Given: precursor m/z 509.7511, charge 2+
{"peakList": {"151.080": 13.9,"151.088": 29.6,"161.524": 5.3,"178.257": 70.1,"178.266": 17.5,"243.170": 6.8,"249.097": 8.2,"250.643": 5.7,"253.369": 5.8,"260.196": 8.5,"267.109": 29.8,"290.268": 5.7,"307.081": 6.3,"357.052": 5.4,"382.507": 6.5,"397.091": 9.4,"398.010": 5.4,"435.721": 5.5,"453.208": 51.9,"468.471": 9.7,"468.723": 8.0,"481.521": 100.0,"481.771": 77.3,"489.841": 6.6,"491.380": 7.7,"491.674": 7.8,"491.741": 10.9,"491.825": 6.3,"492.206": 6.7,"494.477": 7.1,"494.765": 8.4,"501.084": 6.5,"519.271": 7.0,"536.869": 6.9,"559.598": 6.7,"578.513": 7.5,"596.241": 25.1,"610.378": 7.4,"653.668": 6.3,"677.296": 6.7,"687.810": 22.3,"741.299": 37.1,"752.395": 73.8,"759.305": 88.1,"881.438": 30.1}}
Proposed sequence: HEGGQSYKI, very high, 99%
Chemical formula: C44H67N13O15; Cleavages seen: 4 of 8; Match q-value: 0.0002; Protein match: Fibronectin (FN1, P02751); Species: Homo sapiens; Order not shown by the fragments: G3-S6, K8-I9
Matched peaks: 759.305 = b7 | 752.395 = y7 | 741.299 = b7-H2O | 881.438 = y8 | 267.109 = b2 | 596.241 = b6 | 260.196 = y2 | 249.097 = b2-H2O | 243.170 = y2-NH3

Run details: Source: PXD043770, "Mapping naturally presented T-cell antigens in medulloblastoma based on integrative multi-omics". Source species: Homo sapiens. Protease digestion: not performed. Recorded with CID fragmentation (instrument: Orbitrap Fusion Lumos).